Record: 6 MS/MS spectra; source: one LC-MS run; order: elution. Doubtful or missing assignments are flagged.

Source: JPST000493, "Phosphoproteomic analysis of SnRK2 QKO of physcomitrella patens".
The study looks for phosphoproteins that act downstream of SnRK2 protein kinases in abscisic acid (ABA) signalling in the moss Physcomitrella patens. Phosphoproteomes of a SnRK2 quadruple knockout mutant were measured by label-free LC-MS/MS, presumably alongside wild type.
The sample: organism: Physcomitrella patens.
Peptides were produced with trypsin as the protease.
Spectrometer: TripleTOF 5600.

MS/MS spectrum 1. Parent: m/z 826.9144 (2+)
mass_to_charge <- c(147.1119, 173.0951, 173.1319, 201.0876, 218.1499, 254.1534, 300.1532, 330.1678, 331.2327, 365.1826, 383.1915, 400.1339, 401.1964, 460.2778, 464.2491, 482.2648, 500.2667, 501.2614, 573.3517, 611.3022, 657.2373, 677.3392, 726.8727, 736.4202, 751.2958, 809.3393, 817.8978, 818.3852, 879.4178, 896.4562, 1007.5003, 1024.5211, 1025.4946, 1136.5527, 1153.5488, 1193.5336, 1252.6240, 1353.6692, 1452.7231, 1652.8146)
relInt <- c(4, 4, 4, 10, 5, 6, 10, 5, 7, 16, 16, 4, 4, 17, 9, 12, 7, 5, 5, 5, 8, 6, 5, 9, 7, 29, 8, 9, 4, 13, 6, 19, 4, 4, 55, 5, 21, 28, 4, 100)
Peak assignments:
| m/z | ion |
|---|---|
| 147.1119 | y1 |
| 218.1499 | y2 |
| 331.2327 | y3 |
| 460.2778 | y4 |
| 573.3517 | y5 |
| 736.4202 | y6 |
| 896.4562 | y7 |
| 1024.5211 | y8 |
| 1153.5488 | y9 |
| 1252.6240 | y10 |
| 1353.6692 | y11 |
| 677.3392 | y11(2+) |
| 1452.7231 | y12 |
| 726.8727 | y12(2+) |
| 201.0876 | b2 |
| 300.1532 | b3 |
| 401.1964 | b4 |
| 500.2667 | b5 |
| 1193.5336 | b10 |
| 879.4178 | y7-17 |
| 1007.5003 | y8-17 |
| 383.1915 | b4-18 |
| 482.2648 | b5-18 |
| 611.3022 | b6-18 |
| 173.0951 | a2 |
| 817.8978 | p-18(2+) |
| 818.3852 | p-17(2+) |
| 1652.8146 | p |
Best match: EAVTVEQC[Carbamidomethyl]YIELAK - 0.99

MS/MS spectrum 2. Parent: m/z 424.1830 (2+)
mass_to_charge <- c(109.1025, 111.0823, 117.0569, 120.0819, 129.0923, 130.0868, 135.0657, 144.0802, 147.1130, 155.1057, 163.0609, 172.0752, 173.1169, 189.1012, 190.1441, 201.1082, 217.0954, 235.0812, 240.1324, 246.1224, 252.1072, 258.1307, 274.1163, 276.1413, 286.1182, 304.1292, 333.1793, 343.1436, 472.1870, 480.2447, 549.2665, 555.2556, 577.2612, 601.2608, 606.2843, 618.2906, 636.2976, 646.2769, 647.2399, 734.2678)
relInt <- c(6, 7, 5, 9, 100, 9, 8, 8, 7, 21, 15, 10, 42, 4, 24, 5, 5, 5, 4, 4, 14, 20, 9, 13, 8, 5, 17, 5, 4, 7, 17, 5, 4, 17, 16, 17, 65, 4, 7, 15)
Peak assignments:
| m/z | ion |
|---|---|
| 147.1130 | y1 |
| 333.1793 | y3 |
| 480.2447 | y4 |
| 647.2399 | y5 |
| 734.2678 | y6 |
| 130.0868 | y1-17 |
| 549.2665 | y5-98 |
| 636.2976 | y6-98 |
| 120.0819 | immonium F |
Best match: LSS[Phospho]FGEK - 0.95

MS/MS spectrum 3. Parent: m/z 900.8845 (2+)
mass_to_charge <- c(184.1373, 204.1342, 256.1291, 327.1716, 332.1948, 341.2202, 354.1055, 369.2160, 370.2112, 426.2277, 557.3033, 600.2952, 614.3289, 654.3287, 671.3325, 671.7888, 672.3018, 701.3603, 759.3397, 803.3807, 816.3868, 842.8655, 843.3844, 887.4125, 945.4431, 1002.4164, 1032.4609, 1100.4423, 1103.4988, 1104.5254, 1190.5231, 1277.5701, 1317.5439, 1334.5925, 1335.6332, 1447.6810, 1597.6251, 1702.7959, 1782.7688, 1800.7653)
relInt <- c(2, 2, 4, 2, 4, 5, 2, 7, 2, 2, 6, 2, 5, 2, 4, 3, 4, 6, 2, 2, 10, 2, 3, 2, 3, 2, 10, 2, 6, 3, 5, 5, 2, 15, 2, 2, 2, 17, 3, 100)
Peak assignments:
| m/z | ion |
|---|---|
| 204.1342 | y2 |
| 332.1948 | y3 |
| 557.3033 | y5 |
| 614.3289 | y6 |
| 701.3603 | y7 |
| 816.3868 | y8 |
| 945.4431 | y9 |
| 1032.4609 | y10 |
| 1103.4988 | y11 |
| 1190.5231 | y12 |
| 1277.5701 | y13 |
| 1334.5925 | y14 |
| 1447.6810 | y15 |
| 354.1055 | b3 |
| 1597.6251 | b16 |
| 1317.5439 | y14-17 |
| 759.3397 | y16-17(2+) |
| 256.1291 | b3-98 |
| 369.2160 | b4-98 |
| 426.2277 | b5-98 |
| 600.2952 | b7-98 |
| 671.3325 | b8-98 |
| 887.4125 | b10-98 |
| 1800.7653 | p |
Best match: S[Phospho]VSLGSSASEDSGPQQGK - 0.75; or SVS[Phospho]LGSSASEDSGPQQGK - 0.20
The site of the modification is ambiguous.

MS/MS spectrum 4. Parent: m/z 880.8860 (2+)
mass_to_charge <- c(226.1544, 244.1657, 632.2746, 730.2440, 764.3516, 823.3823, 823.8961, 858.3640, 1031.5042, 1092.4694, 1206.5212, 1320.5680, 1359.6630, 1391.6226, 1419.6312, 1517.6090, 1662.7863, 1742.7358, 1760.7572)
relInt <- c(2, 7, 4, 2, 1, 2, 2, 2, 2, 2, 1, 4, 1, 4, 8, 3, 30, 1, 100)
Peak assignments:
| m/z | ion |
|---|---|
| 244.1657 | y2 |
| 1031.5042 | y9 |
| 1359.6630 | y12 |
| 730.2440 | b6 |
| 1517.6090 | b13 |
| 226.1544 | y2-18 |
| 632.2746 | b6-98 |
| 858.3640 | b8-98 |
| 1092.4694 | b10-98 |
| 1206.5212 | b11-98 |
| 1320.5680 | b12-98 |
| 1419.6312 | b13-98 |
| 1760.7572 | p |
Best match: YAS[Phospho]GRDPEAYNNVPK - 0.99

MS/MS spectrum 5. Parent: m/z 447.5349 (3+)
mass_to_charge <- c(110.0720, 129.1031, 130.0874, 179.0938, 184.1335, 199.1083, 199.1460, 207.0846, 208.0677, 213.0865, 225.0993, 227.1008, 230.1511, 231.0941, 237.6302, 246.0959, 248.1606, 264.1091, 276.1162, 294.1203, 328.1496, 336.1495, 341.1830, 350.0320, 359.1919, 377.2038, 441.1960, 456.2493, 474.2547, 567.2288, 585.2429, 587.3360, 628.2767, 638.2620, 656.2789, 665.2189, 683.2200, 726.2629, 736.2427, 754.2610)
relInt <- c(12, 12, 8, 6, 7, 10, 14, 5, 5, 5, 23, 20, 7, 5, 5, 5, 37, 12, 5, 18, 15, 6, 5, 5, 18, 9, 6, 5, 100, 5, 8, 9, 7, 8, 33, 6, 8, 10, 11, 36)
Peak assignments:
| m/z | ion |
|---|---|
| 248.1606 | y2 |
| 377.2038 | y3 |
| 474.2547 | y4 |
| 237.6302 | y4(2+) |
| 587.3360 | y5 |
| 225.0993 | b2 |
| 683.2200 | b6 |
| 754.2610 | b7 |
| 129.1031 | y1-18 |
| 130.0874 | y1-17 |
| 230.1511 | y2-18 |
| 359.1919 | y3-18 |
| 456.2493 | y4-18 |
| 207.0846 | b2-18 |
| 294.1203 | b3-98 |
| 441.1960 | b4-98 |
| 585.2429 | b6-98 |
| 665.2189 | b6-18 |
| 656.2789 | b7-98 |
| 736.2427 | b7-18 |
| 726.2629 | a7 |
| 199.1083 | int. PE-28 |
| 227.1008 | int. PE |
| 328.1496 | int. PET |
| 110.0720 | immonium H |
Best match: SHS[Phospho]FSGAIPETK - 0.85; or SHSFS[Phospho]GAIPETK - 0.10
The site of the modification is ambiguous.

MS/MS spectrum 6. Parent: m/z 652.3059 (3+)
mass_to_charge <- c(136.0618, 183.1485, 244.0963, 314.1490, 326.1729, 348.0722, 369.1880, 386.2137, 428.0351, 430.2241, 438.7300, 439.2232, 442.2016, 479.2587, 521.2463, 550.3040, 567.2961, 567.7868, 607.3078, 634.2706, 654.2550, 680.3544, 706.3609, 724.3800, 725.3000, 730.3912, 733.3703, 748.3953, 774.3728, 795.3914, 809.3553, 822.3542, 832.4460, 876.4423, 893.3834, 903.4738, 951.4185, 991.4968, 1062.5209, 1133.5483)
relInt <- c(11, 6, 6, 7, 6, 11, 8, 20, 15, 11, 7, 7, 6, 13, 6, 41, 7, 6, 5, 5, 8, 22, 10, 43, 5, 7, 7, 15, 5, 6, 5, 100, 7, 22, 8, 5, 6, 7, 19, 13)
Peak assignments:
| m/z | ion |
|---|---|
| 438.7300 | y7(2+) |
| 991.4968 | y8 |
| 1062.5209 | y9 |
| 1133.5483 | y10 |
| 567.2961 | y10(2+) |
| 822.3542 | b7 |
| 893.3834 | b8 |
| 430.2241 | y7-17(2+) |
| 724.3800 | b7-98 |
Best match: EGLQAS[Phospho]RAADYSFGKFK - 0.90